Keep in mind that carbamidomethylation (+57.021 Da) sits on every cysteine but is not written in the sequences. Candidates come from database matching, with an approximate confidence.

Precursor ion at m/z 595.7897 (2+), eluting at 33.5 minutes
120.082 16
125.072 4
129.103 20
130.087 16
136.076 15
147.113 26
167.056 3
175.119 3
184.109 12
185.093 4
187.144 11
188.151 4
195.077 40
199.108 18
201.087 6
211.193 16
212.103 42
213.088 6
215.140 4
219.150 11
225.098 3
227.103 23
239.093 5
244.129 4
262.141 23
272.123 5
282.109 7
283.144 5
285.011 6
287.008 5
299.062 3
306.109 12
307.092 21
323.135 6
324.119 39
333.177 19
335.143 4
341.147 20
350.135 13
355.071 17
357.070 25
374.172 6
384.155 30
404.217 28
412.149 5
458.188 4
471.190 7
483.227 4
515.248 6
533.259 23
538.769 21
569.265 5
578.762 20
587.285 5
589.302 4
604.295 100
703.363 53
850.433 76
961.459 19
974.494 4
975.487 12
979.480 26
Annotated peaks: y1 (147.113), y2 (262.141), y3 (333.177), y4 (404.217), y5 (533.259), y6 (604.295), y7 (703.363), y8 (850.433), y9 (979.480), y10(2+) (538.769), b2 (212.103), b3 (341.147), b5 (587.285), y1-18 (129.103), y1-17 (130.087), y2-18 (244.129), y5-18 (515.248), y9-18 (961.459), b2-17 (195.077), b3-18 (323.135), b3-17 (324.119), b4-17 (471.190), a2 (184.109), PE-28 internal (199.108), AE internal (201.087), PE internal (227.103), AEA internal (272.123), PEF internal (374.172), immonium F (120.082)
Ranked matches:
1. NPEFVAEAADK [99%]
Modifications: none; Calculated monoisotopic mass: 1189.5615 Da; Error: +2.8 ppm; Matched intensity: 71%; Cleavages seen: 10 of 10; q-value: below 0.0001; Protein: Imidazole glycerol phosphate synthase subunit HisF (hisF, Q57AH3); Organism: Brucella abortus

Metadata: Origin (species): Brucella abortus. Sample details: strain: 104-M; material: cells. The proteins had been digested by trypsin. The instrument used was Q Exactive.